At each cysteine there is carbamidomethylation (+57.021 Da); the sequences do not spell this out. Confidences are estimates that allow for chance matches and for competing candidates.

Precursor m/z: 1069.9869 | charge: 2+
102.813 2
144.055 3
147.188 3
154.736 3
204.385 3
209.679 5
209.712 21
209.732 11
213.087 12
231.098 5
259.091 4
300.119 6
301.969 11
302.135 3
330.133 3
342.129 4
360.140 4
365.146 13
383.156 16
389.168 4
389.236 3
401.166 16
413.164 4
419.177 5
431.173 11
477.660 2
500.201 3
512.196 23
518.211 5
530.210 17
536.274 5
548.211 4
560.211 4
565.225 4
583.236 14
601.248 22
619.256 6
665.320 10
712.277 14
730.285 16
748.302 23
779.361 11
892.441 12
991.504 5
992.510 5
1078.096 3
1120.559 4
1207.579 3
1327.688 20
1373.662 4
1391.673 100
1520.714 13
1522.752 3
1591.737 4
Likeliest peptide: ETSTEAEPSSEVLNEM(ox)IEK [99%]
Modified residues: oxidation on M16
Elemental formula: C87H143N21O39S
Monoisotopic mass: 2137.9573 Da
Explained intensity: 60%
Bond coverage: 13 of 18
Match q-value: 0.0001
Order taken from the database: E1-T2, S3-T4, P8-S9, I17-K19
Ion assignments: 213.087 -> b2-H2O, 231.098 -> b2, 300.119 -> b3-H2O, 302.135 -> internal TEA, 389.168 -> internal STEA, 389.236 -> y3, 401.166 -> b4-H2O, 419.177 -> b4, 530.210 -> b5-H2O, 536.274 -> y4, 548.211 -> b5, 601.248 -> b6-H2O, 619.256 -> b6, 665.320 -> y5, 730.285 -> b7-H2O, 748.302 -> b7, 779.361 -> y6, 892.441 -> y7, 991.504 -> y8, 992.510 -> y8 M+1, 1120.559 -> y9, 1207.579 -> y10, 1373.662 -> y12-H2O, 1391.673 -> y12, 1520.714 -> y13, 1591.737 -> y14

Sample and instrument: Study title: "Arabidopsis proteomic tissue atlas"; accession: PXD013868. Taxon: Arabidopsis thaliana. Experimental condition: strain: Columbia-0; genotype: wild type. Proteolytic enzyme: trypsin. These are HCD spectra acquired on Q Exactive HF.